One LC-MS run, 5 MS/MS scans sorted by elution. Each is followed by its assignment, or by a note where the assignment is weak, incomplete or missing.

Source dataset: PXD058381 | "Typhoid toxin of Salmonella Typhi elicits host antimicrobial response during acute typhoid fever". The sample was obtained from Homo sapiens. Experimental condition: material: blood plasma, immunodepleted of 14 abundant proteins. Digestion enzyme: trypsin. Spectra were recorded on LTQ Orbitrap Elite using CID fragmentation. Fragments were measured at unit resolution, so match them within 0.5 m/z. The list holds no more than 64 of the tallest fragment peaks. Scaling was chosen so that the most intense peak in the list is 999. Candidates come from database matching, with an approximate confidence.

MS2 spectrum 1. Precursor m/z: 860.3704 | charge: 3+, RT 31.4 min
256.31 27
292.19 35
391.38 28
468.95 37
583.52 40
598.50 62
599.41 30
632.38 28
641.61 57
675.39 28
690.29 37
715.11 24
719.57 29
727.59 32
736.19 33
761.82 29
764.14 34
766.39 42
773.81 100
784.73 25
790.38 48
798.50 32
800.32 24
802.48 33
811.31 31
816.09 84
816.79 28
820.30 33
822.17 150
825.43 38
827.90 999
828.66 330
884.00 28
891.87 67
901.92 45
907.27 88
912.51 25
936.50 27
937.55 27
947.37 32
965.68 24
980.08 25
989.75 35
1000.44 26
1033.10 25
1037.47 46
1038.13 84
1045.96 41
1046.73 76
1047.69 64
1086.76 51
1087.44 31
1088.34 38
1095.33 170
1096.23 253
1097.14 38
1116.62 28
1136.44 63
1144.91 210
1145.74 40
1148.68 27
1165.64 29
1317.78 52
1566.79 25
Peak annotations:
| m/z | ion |
|---|---|
| 632.38 | y10^2 |
| 1566.79 | y13 +STD |
| 1037.47 | y17^2 |
| 1095.33 | y18^2 +D |
| 1144.91 | y19^2 +V |
| 292.19 | b2 +YK |
| 391.38 | b3 +V |
| 798.50 | b6 +DYE |
| 773.81 | b13^2 |
| 675.39 | y6-H3PO4 |
| 936.50 | y8-H3PO4 |
| 468.95 | y8-H3PO4^2 |
| 1165.64 | y10-H3PO4 |
| 583.52 | y10-H3PO4^2 |
| 907.27 | y16-H3PO4^2 |
| 1045.96 | y18-H3PO4^2 |
| 822.17 | b14-NH3^2 or y7-H3PO4 |
| 827.90 | precursor-H3PO4^3 |
Likeliest peptide: YKVDYESQSTDTQNFSSES(ph)KR
Chance of being right: 60%
Could also be: YKVDYESQSTDTQNFSS(ph)ESKR [25%]; YKVDYESQSTDTQNFS(ph)SESKR [10%]
Same sequence; the site is what is uncertain.

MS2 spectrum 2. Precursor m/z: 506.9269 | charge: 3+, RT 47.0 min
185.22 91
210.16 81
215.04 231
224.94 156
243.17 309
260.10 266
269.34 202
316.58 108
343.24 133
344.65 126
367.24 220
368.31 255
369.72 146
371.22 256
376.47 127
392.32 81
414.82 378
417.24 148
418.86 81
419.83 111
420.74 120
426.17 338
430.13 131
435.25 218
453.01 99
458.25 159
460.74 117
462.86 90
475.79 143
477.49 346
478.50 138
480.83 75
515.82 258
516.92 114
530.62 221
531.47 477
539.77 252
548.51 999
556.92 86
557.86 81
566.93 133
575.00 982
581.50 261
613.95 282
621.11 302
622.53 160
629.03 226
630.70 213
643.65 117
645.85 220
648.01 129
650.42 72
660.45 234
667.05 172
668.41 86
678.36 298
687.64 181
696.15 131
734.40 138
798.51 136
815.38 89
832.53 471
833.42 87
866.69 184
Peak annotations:
| m/z | ion |
|---|---|
| 368.31 | y6^2 |
| 832.53 | y7 +P |
| 480.83 | y8^2 +K |
| 531.47 | y9^2 +T |
| 575.00 | y10^2 +S |
| 243.17 | b2 +C(pyrocam)V |
| 371.22 | b3 +Q |
| 458.25 | b4 +S |
| 343.24 | a3 |
| 833.42 | y7 M+1 |
Likeliest peptide: C(pyrocam)VQSTKPSLM(ox)IQK
Chance of being right: 50%
Could also be: none

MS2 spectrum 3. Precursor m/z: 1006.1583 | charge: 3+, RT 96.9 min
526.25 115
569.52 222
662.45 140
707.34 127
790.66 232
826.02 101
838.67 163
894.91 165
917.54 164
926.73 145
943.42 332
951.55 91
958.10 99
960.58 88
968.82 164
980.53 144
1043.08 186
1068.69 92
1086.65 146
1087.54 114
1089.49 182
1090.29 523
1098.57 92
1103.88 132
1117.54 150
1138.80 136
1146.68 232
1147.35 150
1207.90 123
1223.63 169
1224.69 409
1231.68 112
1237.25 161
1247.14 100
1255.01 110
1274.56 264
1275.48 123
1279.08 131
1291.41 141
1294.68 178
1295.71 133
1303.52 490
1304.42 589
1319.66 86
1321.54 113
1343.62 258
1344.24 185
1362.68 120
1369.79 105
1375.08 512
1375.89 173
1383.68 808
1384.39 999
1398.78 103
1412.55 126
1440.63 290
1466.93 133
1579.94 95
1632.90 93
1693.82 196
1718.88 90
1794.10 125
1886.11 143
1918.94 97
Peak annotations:
| m/z | ion |
|---|---|
| 926.73 | y8 |
| 1086.65 | y9 +C(cam) |
| 1223.63 | y10 +H |
| 1294.68 | y11 +A |
| 1466.93 | y13 +TA |
| 1579.94 | y14 +L |
| 790.66 | y14^2 |
| 1090.29 | y19^2 |
| 1146.68 | y20^2 +I |
| 1303.52 | y24^2 |
| 1383.68 | y25^2 +C(cam) |
| 1440.63 | y26^2 +L |
| 1138.80 | b11 |
| 1794.10 | b17 |
| 1279.08 | b23^2 |
| 1343.62 | b24^2 +E |
| 707.34 | b7-H2O |
| 1087.54 | y9 M+1 |
| 1295.71 | y11 M+1 |
Likeliest peptide: HLC(cam)GGSIIGN(deam)QWILTAAHC(cam)FYGVESPK
Chance of being right: 45%
Could also be: HLC(cam)GGSIIGNQ(deam)WILTAAHC(cam)FYGVESPK [30%]; HLC(cam)GGSIIGNQWILTAAHC(cam)FYGVESPK at M+1 [10%]

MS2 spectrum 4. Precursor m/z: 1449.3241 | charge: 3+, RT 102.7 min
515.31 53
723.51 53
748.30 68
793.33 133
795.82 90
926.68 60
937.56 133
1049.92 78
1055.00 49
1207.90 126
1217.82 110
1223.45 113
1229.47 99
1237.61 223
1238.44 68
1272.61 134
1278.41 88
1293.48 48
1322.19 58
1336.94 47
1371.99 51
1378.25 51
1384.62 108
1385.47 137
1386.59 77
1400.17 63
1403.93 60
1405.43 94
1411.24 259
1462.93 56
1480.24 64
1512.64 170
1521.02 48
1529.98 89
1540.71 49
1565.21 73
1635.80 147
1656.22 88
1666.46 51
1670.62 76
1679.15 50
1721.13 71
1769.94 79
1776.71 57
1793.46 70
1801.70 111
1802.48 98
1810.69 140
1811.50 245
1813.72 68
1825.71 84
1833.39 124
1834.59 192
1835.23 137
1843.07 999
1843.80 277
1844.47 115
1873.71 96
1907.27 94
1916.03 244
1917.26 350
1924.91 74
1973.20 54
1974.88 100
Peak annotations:
| m/z | ion |
|---|---|
| 793.33 | y7 |
| 1223.45 | y11 |
| 1512.64 | y13 +EC(cam) |
| 1403.93 | y24^2 |
| 1635.80 | y28^2 |
| 1679.15 | y29^2 +S |
| 1916.03 | y33^2 |
| 515.31 | b5 |
| 1776.71 | b31^2 |
| 1833.39 | y32-H2O^2 |
| 1272.61 | b12-NH3 |
| 1384.62 | b13-H2O |
Likeliest peptide: DTANLFPQTSLTLHM(ox)WPDTEGTFNVEC(cam)LTTDHYTGGMK at M+1
Chance of being right: 30%
Could also be: DTANLFPQTSLTLHM(ox)WPDTEGTFN(deam)VEC(cam)LTTDHYTGGMK [20%]; DTANLFPQ(deam)TSLTLHM(ox)WPDTEGTFNVEC(cam)LTTDHYTGGMK [10%]

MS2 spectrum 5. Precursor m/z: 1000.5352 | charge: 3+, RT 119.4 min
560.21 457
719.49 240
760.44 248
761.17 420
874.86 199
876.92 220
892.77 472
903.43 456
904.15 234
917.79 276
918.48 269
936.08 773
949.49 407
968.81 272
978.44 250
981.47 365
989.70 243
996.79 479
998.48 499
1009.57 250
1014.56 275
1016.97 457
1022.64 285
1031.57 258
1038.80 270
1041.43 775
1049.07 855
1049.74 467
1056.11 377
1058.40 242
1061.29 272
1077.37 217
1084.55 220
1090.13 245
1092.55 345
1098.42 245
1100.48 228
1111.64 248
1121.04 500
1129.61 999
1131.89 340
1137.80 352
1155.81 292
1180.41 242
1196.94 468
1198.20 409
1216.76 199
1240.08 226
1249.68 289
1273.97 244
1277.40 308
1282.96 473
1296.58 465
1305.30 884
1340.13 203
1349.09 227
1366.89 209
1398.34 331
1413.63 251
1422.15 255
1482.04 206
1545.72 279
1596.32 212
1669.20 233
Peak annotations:
| m/z | ion |
|---|---|
| 560.21 | y5 |
| 760.44 | y7 +SL |
| 1031.57 | y10 +SAL |
| 892.77 | y18^2 |
| 936.08 | y19^2 +S |
| 1049.07 | y21^2 +LL |
| 1155.81 | y23^2 +NV |
| 1305.30 | y26^2 +PTT |
| 903.43 | b9 |
| 1129.61 | b11 +LL |
| 1216.76 | b12 +S |
| 1121.04 | b23^2 |
| 1413.63 | b29^2 |
| 1014.56 | y10-NH3 |
| 998.48 | b10-H2O |
| 1111.64 | b11-H2O or b23-H2O^2 |
| 1349.09 | y27^2 or b28^2 |
Likeliest peptide: (fo)-SSTSPTTNVLLSPLSVATALSALSLGAEQR
Chance of being right: 35%
Could also be: none